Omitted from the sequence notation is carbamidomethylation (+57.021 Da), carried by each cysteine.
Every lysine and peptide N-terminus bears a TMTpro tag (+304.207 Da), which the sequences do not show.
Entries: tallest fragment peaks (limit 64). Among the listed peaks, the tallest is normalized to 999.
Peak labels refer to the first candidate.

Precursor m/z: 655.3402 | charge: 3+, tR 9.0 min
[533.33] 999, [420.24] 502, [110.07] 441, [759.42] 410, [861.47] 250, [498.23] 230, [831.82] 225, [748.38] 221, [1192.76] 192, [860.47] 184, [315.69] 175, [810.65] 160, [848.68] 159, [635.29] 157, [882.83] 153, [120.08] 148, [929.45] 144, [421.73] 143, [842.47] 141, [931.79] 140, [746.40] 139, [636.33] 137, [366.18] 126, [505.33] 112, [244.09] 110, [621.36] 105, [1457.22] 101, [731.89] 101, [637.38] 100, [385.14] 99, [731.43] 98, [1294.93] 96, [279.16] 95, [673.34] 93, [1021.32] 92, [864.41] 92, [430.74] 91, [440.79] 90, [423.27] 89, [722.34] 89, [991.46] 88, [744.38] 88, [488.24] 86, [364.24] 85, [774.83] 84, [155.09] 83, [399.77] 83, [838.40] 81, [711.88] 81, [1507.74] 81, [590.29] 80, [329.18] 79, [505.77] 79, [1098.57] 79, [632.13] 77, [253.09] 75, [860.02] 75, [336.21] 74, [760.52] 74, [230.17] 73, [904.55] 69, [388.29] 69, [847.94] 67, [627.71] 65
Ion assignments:
y3 +DHN: 385.14
y4 +L: 498.23
y5 +H: 635.29
y6 +L: 748.38
y8 +NE: 991.46
b1 +D: 420.24
b2 +L: 533.33
b4 +PE: 759.42
b5 +T: 860.47
b12 2+: 847.94
y2-NH3: 253.09
y6-NH3 2+: 366.18
b5-H2O: 842.47
a2: 505.33
a4: 731.43
int NE: 244.09
int TLN: 329.18
int LHL: 364.24
Imm-H: 110.07
Likeliest peptide: DLPETLNELHLDHN - firm
Elemental formula: C79[13C]7H135N21[15N]2O29
Theoretical neutral mass: 1962.9972 Da
Share of listed intensity explained: 46%
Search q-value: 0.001
Observed mass: 1962.999 Da
Specificity: one end was not made by the enzyme
Order not shown by the fragments: P3-E4, N7-E8, H13-N14

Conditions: The sample analysed here came from Homo sapiens. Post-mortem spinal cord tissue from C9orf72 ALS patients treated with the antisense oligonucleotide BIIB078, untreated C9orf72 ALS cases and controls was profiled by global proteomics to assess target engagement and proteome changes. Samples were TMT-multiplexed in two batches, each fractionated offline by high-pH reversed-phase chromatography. The sample: run type: fraction series; material: spinal cord tissue; extract: high-pH reversed-phase peptide fraction; fraction: 55. Digestion: trypsin. Instrument: Orbitrap Astral, HCD.